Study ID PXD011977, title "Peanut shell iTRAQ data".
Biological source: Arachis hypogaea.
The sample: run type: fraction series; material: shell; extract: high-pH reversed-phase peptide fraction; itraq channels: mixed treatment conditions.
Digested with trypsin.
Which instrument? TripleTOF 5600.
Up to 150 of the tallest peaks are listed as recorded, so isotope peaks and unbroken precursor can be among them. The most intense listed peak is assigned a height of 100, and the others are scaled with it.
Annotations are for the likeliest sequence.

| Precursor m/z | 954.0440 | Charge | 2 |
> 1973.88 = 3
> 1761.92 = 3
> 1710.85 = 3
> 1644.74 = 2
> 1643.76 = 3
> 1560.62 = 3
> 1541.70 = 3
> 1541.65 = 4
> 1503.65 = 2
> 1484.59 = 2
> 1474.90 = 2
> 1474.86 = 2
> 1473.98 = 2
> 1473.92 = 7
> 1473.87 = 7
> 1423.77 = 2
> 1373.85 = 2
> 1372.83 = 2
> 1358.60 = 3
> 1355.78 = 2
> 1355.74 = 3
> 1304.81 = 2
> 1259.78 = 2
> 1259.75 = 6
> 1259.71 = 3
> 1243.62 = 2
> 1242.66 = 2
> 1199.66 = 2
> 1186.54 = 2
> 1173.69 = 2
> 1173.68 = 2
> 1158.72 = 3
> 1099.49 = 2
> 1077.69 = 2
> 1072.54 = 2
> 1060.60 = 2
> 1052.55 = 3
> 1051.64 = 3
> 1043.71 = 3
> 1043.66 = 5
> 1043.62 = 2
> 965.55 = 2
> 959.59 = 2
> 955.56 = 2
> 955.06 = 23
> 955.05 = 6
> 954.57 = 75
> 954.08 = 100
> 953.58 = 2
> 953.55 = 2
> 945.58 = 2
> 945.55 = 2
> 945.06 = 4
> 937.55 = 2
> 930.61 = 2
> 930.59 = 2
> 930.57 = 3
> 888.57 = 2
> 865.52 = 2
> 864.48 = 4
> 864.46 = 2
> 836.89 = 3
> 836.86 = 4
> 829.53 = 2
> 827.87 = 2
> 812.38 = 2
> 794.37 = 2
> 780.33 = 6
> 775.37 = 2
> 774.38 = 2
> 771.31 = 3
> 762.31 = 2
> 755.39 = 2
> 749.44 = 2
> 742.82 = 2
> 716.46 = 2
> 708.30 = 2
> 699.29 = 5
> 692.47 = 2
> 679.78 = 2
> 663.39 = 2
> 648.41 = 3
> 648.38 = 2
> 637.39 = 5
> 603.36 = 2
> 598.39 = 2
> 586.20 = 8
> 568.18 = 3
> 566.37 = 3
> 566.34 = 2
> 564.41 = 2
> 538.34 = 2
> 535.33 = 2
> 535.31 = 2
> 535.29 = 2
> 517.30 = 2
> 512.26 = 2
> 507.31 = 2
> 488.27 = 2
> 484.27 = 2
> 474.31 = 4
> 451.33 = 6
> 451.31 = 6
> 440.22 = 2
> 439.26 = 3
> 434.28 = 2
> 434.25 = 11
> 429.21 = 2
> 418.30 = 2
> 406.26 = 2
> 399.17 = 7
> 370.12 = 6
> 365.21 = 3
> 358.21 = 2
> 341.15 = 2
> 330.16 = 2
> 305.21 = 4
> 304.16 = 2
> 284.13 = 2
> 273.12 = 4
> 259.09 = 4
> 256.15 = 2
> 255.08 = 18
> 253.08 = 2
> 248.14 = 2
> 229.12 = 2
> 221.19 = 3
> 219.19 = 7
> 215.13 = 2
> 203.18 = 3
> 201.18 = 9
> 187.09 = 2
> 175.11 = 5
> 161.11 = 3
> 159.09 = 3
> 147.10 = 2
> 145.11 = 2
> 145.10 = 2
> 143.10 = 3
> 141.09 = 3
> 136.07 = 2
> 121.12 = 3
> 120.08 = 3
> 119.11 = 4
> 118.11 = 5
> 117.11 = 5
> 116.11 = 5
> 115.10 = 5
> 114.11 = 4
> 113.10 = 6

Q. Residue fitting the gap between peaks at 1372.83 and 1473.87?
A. The separation is 101.04, consistent with threonine (T) at residue mass 101.05.

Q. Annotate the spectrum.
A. tag reporter at 113.10; tag reporter at 114.11; tag reporter at 115.10; tag reporter at 116.11; tag reporter at 117.11; tag reporter at 118.11; tag reporter at 119.11; tag reporter at 121.12; y3-NH3 at 358.21; a1 at 406.26; b1 at 434.25; y4 at 474.31; a2 at 507.31; b2-H2O at 517.30; b2 at 535.31; y5 at 603.36; b3 at 648.38; b4 at 749.44; y7 at 829.53; b5 at 864.46; y8 at 930.57; precursor-H2O++ at 945.06; precursor-NH3++ at 945.55; y9 at 1043.66; b7-H2O at 1060.60; b8-H2O at 1173.68; y11 at 1259.71; y12-NH3 at 1355.78; y12 at 1372.83; y13 at 1473.87

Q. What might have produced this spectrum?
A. (itraq8)-ETLTDLTIIEVLSR - high, 99%